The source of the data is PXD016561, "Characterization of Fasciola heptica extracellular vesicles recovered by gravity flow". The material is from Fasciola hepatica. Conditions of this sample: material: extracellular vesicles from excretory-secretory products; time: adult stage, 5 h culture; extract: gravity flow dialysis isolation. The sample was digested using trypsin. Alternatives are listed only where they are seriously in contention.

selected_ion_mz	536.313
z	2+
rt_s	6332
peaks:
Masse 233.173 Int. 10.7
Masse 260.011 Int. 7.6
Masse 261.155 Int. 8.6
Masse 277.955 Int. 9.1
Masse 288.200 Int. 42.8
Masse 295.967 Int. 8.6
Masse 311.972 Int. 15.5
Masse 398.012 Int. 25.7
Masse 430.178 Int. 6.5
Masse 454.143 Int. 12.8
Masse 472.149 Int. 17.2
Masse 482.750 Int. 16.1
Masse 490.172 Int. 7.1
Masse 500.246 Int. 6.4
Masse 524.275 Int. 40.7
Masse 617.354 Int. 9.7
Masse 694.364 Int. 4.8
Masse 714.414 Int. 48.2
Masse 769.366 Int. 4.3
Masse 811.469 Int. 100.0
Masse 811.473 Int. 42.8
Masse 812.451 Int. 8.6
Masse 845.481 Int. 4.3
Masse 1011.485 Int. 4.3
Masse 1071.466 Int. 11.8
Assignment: LFPPLTDIR
Reliability: 0.99
Mods: none
Theoretical neutral mass: 1070.6124 Da
Bond coverage: 4 of 8
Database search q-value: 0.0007
Protein: Malic enzyme (D915_004108, A0A4E0RCT2)
Species: Fasciola hepatica
Observed mass: 1070.611 Da
Marked peaks: y7 at 811.469, y6 at 714.414, y2 at 288.200, y5 at 617.354, b2 at 261.155